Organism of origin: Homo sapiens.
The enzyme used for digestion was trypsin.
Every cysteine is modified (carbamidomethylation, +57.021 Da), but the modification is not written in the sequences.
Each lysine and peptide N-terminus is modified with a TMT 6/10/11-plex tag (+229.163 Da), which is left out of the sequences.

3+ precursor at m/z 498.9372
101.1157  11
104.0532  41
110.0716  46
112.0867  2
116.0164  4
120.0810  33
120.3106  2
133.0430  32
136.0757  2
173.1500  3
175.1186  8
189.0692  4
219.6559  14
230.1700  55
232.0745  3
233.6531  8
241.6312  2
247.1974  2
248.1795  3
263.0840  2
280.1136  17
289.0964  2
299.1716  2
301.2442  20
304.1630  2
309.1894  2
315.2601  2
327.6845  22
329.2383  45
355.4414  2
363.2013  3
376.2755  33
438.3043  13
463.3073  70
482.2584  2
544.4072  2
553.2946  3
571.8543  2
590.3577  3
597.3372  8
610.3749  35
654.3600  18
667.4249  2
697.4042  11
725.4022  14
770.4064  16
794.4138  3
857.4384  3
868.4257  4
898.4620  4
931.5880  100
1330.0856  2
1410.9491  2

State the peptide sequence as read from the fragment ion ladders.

The precursor at m/z 498.9372 with charge 3+ has a neutral mass of 1493.790 Da.

y series read C-terminus first; origin at water plus a proton (19.018):
y1 376.2755: +357.2577 = K(+229.16)
y2 463.3073: +87.0318 = S
y3 610.3749: +147.0676 = F
y4 770.4064: +160.0315 = C(+57.02)
y? 898.4620: +128.0556 = possibly Q, or A + G
From the last y ion to the whole peptide (MH+): 596.34 = residues left unassigned

b series, N-terminal residue first, counted from a proton (1.007):
b1 329.2383: +328.2310 = V with the terminal +229.16
b3 597.3372: +268.0989 = possibly H + M
b4 654.3600: +57.0228 = G
b5 725.4022: +71.0422 = A

Together the steps give V(268.0989 Da)GACFSK, with each open stretch written as its mass.

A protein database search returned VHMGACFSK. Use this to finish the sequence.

268.0989 = HM (calculated 268.099)
The peptide's calculated mass is 1493.789 Da.

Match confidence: 0.99
Annotated peaks:
104.05 imm(M)
110.07 imm(H)
120.08 imm(F)
133.04 imm(C(cam))
189.07 internal MG
230.17 intact tag
232.07 internal AC
233.65 b2++
289.10 internal GAC
299.17 b3++
301.24 a1
327.68 b4++
329.24 b1
363.20 b5++
376.28 y1
438.30 a2
463.31 y2
597.34 b3
610.37 y3
654.36 b4
697.40 a5
725.40 b5
770.41 y4
898.46 y6